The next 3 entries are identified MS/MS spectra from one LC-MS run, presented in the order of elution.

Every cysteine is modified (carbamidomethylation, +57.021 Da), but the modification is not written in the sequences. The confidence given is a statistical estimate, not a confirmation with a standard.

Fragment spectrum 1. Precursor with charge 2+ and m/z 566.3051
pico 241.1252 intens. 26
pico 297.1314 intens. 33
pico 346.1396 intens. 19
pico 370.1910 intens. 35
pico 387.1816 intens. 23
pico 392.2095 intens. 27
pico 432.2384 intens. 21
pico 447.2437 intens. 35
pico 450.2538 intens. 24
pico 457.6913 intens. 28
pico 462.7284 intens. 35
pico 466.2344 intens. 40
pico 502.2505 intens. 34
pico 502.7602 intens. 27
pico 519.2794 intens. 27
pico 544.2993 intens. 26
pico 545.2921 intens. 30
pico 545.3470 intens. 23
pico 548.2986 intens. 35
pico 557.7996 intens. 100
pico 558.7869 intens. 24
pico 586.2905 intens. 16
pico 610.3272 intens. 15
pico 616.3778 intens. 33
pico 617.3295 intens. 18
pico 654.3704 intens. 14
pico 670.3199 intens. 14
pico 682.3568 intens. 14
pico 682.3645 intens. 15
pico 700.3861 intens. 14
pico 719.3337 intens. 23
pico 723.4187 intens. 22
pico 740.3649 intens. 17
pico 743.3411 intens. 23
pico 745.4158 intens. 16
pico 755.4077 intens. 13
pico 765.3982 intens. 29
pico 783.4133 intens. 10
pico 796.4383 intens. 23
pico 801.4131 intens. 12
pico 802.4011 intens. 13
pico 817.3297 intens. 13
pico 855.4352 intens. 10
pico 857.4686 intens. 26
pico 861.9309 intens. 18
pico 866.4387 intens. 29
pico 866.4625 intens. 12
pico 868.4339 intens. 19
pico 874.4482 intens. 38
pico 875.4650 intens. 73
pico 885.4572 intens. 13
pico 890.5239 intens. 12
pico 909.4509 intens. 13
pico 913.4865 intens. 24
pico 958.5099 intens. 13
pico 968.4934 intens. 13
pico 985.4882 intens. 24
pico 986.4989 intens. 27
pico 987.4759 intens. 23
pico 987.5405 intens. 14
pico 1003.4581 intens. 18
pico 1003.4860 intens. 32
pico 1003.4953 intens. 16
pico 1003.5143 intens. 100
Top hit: KEEEARLEK, probability 98%
Peak annotations:
pico 241.1252 intens. 26 (?)
pico 297.1314 intens. 33 (?)
pico 346.1396 intens. 19 (?)
pico 370.1910 intens. 35 (?)
pico 387.1816 intens. 23 (b(3))
pico 392.2095 intens. 27 (?)
pico 432.2384 intens. 21 (?)
pico 447.2437 intens. 35 (?)
pico 450.2538 intens. 24 (?)
pico 457.6913 intens. 28 (?)
pico 462.7284 intens. 35 (?)
pico 466.2344 intens. 40 (?)
pico 502.2505 intens. 34 (y(8)^2+)
pico 502.7602 intens. 27 (?)
pico 519.2794 intens. 27 (?)
pico 544.2993 intens. 26 (?)
pico 545.2921 intens. 30 (?)
pico 545.3470 intens. 23 (y(4))
pico 548.2986 intens. 35 (?)
pico 557.7996 intens. 100 (parent-NH3^2+)
pico 558.7869 intens. 24 (?)
pico 586.2905 intens. 16 (?)
pico 610.3272 intens. 15 (?)
pico 616.3778 intens. 33 (y(5))
pico 617.3295 intens. 18 (?)
pico 654.3704 intens. 14 (?)
pico 670.3199 intens. 14 (?)
pico 682.3568 intens. 14 (?)
pico 682.3645 intens. 15 (?)
pico 700.3861 intens. 14 (?)
pico 719.3337 intens. 23 (?)
pico 723.4187 intens. 22 (?)
pico 740.3649 intens. 17 (?)
pico 743.3411 intens. 23 (?)
pico 745.4158 intens. 16 (y(6))
pico 755.4077 intens. 13 (?)
pico 765.3982 intens. 29 (?)
pico 783.4133 intens. 10 (?)
pico 796.4383 intens. 23 (?)
pico 801.4131 intens. 12 (?)
pico 802.4011 intens. 13 (?)
pico 817.3297 intens. 13 (?)
pico 855.4352 intens. 10 (?)
pico 857.4686 intens. 26 (?)
pico 861.9309 intens. 18 (?)
pico 866.4387 intens. 29 (?)
pico 866.4625 intens. 12 (?)
pico 868.4339 intens. 19 (?)
pico 874.4482 intens. 38 (y(7))
pico 875.4650 intens. 73 (?)
pico 885.4572 intens. 13 (?)
pico 890.5239 intens. 12 (?)
pico 909.4509 intens. 13 (?)
pico 913.4865 intens. 24 (?)
pico 958.5099 intens. 13 (?)
pico 968.4934 intens. 13 (?)
pico 985.4882 intens. 24 (b(8))
pico 986.4989 intens. 27 (b(8) isotope)
pico 987.4759 intens. 23 (?)
pico 987.5405 intens. 14 (?)
pico 1003.4581 intens. 18 (?)
pico 1003.4860 intens. 32 (?)
pico 1003.4953 intens. 16 (?)
pico 1003.5143 intens. 100 (y(8))

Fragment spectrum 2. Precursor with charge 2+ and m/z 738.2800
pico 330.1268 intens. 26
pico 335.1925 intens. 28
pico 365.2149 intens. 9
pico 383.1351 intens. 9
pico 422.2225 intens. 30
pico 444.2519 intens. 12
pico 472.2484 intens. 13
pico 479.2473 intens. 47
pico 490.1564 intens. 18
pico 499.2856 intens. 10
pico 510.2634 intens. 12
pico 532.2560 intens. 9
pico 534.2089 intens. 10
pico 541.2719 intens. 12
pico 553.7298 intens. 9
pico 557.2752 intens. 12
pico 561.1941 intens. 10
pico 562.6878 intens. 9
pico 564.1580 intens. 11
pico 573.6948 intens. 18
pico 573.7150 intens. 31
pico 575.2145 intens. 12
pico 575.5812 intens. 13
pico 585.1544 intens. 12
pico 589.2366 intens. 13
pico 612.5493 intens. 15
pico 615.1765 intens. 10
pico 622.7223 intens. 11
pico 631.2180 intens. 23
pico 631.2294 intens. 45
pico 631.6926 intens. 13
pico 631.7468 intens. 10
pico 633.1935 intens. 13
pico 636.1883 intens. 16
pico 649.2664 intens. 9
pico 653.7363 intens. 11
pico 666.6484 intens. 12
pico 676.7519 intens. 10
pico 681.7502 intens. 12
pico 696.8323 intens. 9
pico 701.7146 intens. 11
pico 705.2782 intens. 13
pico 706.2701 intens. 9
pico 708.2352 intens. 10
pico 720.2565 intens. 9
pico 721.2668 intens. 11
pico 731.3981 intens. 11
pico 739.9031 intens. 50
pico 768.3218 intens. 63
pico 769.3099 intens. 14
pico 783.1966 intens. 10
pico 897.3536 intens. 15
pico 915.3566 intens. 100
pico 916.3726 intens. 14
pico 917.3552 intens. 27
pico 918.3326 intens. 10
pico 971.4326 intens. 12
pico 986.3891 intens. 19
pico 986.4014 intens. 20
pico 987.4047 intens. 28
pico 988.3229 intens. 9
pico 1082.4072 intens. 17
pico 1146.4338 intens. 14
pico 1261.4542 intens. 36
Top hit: DVDCAM(ox)CEGSSTK, probability 99%
Peak annotations:
pico 330.1268 intens. 26 (b(3))
pico 335.1925 intens. 28 (y(3))
pico 365.2149 intens. 9 (?)
pico 383.1351 intens. 9 (?)
pico 422.2225 intens. 30 (y(4))
pico 444.2519 intens. 12 (?)
pico 472.2484 intens. 13 (?)
pico 479.2473 intens. 47 (y(5))
pico 490.1564 intens. 18 (b(4))
pico 499.2856 intens. 10 (?)
pico 510.2634 intens. 12 (?)
pico 532.2560 intens. 9 (?)
pico 534.2089 intens. 10 (?)
pico 541.2719 intens. 12 (?)
pico 553.7298 intens. 9 (?)
pico 557.2752 intens. 12 (?)
pico 561.1941 intens. 10 (b(5))
pico 562.6878 intens. 9 (?)
pico 564.1580 intens. 11 (?)
pico 573.6948 intens. 18 (?)
pico 573.7150 intens. 31 (y(10)^2+)
pico 575.2145 intens. 12 (?)
pico 575.5812 intens. 13 (?)
pico 585.1544 intens. 12 (?)
pico 589.2366 intens. 13 (?)
pico 612.5493 intens. 15 (?)
pico 615.1765 intens. 10 (?)
pico 622.7223 intens. 11 (y(11)-NH3^2+)
pico 631.2180 intens. 23 (?)
pico 631.2294 intens. 45 (y(11)^2+)
pico 631.6926 intens. 13 (?)
pico 631.7468 intens. 10 (?)
pico 633.1935 intens. 13 (?)
pico 636.1883 intens. 16 (?)
pico 649.2664 intens. 9 (?)
pico 653.7363 intens. 11 (?)
pico 666.6484 intens. 12 (?)
pico 676.7519 intens. 10 (?)
pico 681.7502 intens. 12 (?)
pico 696.8323 intens. 9 (?)
pico 701.7146 intens. 11 (?)
pico 705.2782 intens. 13 (?)
pico 706.2701 intens. 9 (?)
pico 708.2352 intens. 10 (b(6))
pico 720.2565 intens. 9 (?)
pico 721.2668 intens. 11 (?)
pico 731.3981 intens. 11 (?)
pico 739.9031 intens. 50 (?)
pico 768.3218 intens. 63 (y(7))
pico 769.3099 intens. 14 (?)
pico 783.1966 intens. 10 (?)
pico 897.3536 intens. 15 (y(8)-H2O)
pico 915.3566 intens. 100 (y(8))
pico 916.3726 intens. 14 (?)
pico 917.3552 intens. 27 (?)
pico 918.3326 intens. 10 (?)
pico 971.4326 intens. 12 (?)
pico 986.3891 intens. 19 (y(9))
pico 986.4014 intens. 20 (?)
pico 987.4047 intens. 28 (?)
pico 988.3229 intens. 9 (?)
pico 1082.4072 intens. 17 (?)
pico 1146.4338 intens. 14 (y(10))
pico 1261.4542 intens. 36 (y(11))

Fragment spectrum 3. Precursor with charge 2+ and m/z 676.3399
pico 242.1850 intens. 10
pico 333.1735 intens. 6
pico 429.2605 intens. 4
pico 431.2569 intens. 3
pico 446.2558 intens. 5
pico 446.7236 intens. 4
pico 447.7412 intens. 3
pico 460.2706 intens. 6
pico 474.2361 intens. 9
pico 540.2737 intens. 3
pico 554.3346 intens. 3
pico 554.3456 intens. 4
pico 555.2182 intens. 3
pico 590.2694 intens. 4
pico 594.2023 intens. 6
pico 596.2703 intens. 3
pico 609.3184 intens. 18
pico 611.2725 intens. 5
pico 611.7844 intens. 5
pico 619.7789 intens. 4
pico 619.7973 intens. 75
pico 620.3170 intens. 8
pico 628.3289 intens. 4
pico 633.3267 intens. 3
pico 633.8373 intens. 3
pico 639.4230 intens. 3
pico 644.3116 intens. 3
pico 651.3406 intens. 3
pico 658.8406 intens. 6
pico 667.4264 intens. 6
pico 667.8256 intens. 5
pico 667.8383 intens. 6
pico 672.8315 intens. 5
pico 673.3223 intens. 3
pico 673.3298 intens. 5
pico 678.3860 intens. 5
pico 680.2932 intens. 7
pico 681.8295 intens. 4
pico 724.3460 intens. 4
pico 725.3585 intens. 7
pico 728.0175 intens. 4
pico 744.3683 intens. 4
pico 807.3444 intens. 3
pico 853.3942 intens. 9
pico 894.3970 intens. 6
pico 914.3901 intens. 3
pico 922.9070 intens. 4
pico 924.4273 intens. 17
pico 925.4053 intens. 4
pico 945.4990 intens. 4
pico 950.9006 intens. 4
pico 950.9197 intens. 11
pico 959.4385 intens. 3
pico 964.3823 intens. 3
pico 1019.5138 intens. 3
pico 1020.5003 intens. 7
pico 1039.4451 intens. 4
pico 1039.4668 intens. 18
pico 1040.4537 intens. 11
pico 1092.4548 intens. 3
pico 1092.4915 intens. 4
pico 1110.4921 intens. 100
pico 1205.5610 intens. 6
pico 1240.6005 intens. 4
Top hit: IKADAEDYLGEK, probability 99%
Peak annotations:
pico 242.1850 intens. 10 (b(2))
pico 333.1735 intens. 6 (y(3))
pico 429.2605 intens. 4 (?)
pico 431.2569 intens. 3 (?)
pico 446.2558 intens. 5 (y(4))
pico 446.7236 intens. 4 (?)
pico 447.7412 intens. 3 (?)
pico 460.2706 intens. 6 (?)
pico 474.2361 intens. 9 (?)
pico 540.2737 intens. 3 (?)
pico 554.3346 intens. 3 (?)
pico 554.3456 intens. 4 (?)
pico 555.2182 intens. 3 (?)
pico 590.2694 intens. 4 (?)
pico 594.2023 intens. 6 (?)
pico 596.2703 intens. 3 (?)
pico 609.3184 intens. 18 (y(5))
pico 611.2725 intens. 5 (?)
pico 611.7844 intens. 5 (?)
pico 619.7789 intens. 4 (?)
pico 619.7973 intens. 75 (y(11)^2+)
pico 620.3170 intens. 8 (?)
pico 628.3289 intens. 4 (b(6))
pico 633.3267 intens. 3 (?)
pico 633.8373 intens. 3 (?)
pico 639.4230 intens. 3 (?)
pico 644.3116 intens. 3 (?)
pico 651.3406 intens. 3 (?)
pico 658.8406 intens. 6 (?)
pico 667.4264 intens. 6 (?)
pico 667.8256 intens. 5 (parent-NH3^2+)
pico 667.8383 intens. 6 (?)
pico 672.8315 intens. 5 (?)
pico 673.3223 intens. 3 (?)
pico 673.3298 intens. 5 (?)
pico 678.3860 intens. 5 (?)
pico 680.2932 intens. 7 (?)
pico 681.8295 intens. 4 (?)
pico 724.3460 intens. 4 (y(6))
pico 725.3585 intens. 7 (b(7)-H2O)
pico 728.0175 intens. 4 (?)
pico 744.3683 intens. 4 (?)
pico 807.3444 intens. 3 (?)
pico 853.3942 intens. 9 (y(7))
pico 894.3970 intens. 6 (?)
pico 914.3901 intens. 3 (?)
pico 922.9070 intens. 4 (?)
pico 924.4273 intens. 17 (y(8))
pico 925.4053 intens. 4 (?)
pico 945.4990 intens. 4 (?)
pico 950.9006 intens. 4 (?)
pico 950.9197 intens. 11 (?)
pico 959.4385 intens. 3 (?)
pico 964.3823 intens. 3 (?)
pico 1019.5138 intens. 3 (b(9))
pico 1020.5003 intens. 7 (?)
pico 1039.4451 intens. 4 (?)
pico 1039.4668 intens. 18 (y(9))
pico 1040.4537 intens. 11 (?)
pico 1092.4548 intens. 3 (?)
pico 1092.4915 intens. 4 (y(10)-H2O)
pico 1110.4921 intens. 100 (y(10))
pico 1205.5610 intens. 6 (b(11))
pico 1240.6005 intens. 4 (?)

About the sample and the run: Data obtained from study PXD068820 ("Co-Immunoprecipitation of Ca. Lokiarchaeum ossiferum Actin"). The sample was prepared from Candidatus Lokiarchaeum ossiferum. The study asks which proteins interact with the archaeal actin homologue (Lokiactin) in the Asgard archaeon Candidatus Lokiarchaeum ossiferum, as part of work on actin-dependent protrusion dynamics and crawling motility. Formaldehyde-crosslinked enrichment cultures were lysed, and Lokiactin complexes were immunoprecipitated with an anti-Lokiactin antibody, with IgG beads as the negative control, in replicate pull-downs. Sample details: material: formaldehyde-crosslinked cell lysate; treatment: anti-Lokiactin antibody pull-down; extract: immunoprecipitation, on-bead digest. The proteins had been digested by trypsin. Instrument of acquisition: timsTOF HT.